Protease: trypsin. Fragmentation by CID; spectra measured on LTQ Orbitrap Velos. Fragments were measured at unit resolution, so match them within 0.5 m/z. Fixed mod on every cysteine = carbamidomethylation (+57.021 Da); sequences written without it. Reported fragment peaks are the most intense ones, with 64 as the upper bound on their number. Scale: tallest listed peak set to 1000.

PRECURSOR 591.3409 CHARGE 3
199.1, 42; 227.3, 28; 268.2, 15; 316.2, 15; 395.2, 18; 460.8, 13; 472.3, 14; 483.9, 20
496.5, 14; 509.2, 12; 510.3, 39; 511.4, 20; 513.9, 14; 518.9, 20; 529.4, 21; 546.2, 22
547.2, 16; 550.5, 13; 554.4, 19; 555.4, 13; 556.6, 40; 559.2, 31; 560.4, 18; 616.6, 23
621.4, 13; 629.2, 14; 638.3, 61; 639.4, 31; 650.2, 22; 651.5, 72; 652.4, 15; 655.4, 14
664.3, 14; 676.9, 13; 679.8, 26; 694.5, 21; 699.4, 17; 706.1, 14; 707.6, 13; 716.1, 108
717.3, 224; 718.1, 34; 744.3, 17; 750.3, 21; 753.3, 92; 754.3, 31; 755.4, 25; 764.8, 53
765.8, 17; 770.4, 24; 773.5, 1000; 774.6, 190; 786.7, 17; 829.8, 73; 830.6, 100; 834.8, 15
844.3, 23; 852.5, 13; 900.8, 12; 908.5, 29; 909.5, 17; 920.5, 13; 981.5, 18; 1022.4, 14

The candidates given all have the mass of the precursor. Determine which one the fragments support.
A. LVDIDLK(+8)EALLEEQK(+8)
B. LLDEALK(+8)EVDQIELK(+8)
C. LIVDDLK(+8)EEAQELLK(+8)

Choose B, LLDEALK(+8)EVDQIELK(+8). Ion matches (b and y): 4 for A, 16 for B and 9 for C.

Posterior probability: 99%
Fragment ions: 773.5 (y13^2), 716.1 (y12^2), 753.3 (y6), 829.8 (y14^2), 651.5 (y11^2), 638.3 (y5), 639.4 (y5+i), 754.3 (y6+i), 227.3 (b2)